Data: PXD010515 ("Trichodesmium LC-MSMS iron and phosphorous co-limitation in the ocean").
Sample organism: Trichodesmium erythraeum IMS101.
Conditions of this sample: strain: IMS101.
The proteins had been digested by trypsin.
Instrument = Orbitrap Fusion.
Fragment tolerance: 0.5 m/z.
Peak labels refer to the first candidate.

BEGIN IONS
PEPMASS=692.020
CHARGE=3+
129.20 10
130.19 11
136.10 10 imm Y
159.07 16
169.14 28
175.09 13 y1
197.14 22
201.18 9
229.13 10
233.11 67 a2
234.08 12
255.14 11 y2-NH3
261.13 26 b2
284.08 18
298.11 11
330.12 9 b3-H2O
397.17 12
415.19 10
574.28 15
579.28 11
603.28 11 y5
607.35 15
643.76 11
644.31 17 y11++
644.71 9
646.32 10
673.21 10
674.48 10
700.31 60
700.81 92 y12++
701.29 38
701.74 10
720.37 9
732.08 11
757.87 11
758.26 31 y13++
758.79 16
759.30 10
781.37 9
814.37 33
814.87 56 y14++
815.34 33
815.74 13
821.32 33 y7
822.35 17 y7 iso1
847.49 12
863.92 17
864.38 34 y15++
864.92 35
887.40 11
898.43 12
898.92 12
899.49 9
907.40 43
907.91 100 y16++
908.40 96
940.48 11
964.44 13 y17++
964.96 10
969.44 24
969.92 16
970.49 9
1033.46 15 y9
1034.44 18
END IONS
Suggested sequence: M(+15.99)LSVLDLPRPDMSPYAPR, 0.99
Formula: C91H148N24O27S2
Monoisotopic mass: 2073.0387 Da
Explained intensity: 40%
Bonds covered: 11 of 17
Organism: Trichodesmium erythraeum